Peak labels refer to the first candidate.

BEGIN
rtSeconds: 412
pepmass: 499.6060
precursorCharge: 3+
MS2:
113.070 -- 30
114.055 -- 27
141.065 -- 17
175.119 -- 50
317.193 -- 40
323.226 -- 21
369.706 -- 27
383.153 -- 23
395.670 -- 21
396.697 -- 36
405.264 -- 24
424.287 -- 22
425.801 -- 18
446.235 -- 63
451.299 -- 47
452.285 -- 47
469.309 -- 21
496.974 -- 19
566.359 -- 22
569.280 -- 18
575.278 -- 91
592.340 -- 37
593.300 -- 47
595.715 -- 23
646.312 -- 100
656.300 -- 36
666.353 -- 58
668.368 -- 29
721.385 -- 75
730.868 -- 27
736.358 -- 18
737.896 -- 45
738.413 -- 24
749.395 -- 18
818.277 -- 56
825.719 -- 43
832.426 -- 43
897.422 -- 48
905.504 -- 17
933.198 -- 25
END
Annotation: 175.119 is y1 +R; 317.193 is y3 +AA; 446.235 is y4 +E; 575.278 is y5 +E; 646.312 is y6 +A; 452.285 is b1 +(+304.21)-F; 738.413 is b3 +R(+0.98)E; 369.706 is b3^2+; 592.340 is b2-NH3; 721.385 is b3-NH3; 905.504 is b5-NH3; 424.287 is a1
Ranked matches:
#1 (+304.21)-FR(+0.98)ELAEEAAR: fairly confident
Calculated mass: 1495.7955 Da
Mass error: +0.4 ppm
Matched intensity: 41%
Bonds covered: 7 of 9
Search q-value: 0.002
Neutral mass: 1495.796 Da
Residues the ladder does not order: R2-E3

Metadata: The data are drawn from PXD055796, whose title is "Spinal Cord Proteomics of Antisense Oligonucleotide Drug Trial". Material from Homo sapiens was analysed. enzyme=trypsin. The fragmentation method was HCD, and the measurements were made on Orbitrap Astral.